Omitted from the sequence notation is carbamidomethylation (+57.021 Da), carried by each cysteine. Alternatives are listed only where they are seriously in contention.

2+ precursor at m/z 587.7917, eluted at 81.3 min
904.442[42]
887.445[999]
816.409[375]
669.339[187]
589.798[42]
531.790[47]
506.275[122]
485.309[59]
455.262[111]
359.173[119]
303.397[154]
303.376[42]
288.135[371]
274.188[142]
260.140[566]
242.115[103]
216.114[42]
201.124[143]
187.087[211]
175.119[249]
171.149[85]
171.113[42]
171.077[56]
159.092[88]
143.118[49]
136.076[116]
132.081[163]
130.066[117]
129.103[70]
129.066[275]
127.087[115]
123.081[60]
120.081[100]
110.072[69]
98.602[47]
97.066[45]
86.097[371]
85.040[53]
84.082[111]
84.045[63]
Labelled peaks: y1 +R 175.119 | y2 +V 274.188 | y4 +TM 506.275 | y5 +Y 669.339 | y6 +F 816.409 | y7 +A 887.445 | b2 +TW 288.135 | b3 +A 359.173 | a2 260.140 | imm. F 120.081 | imm. Y 136.076 | imm. W 159.092
Proposed sequence: TWAFYTMVR
Posterior probability: 99%
Mods: none | Molecular formula: C56H79N13O13S | Calculated monoisotopic mass: 1173.5641 Da | Precursor mass error: +4.0 ppm | Species: Methanococcus maripaludis | Neutral mass: 1173.569 Da

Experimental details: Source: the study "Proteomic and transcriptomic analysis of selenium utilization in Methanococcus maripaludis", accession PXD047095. The sample analysed here came from Methanococcus maripaludis. Conditions of this sample: strain: JJ (DSM 2067); genome: CP026606; material: cells; medium: McSe medium. Proteins were cut into peptides with trypsin. The instrument in this experiment was Q Exactive; ions were fragmented by HCD.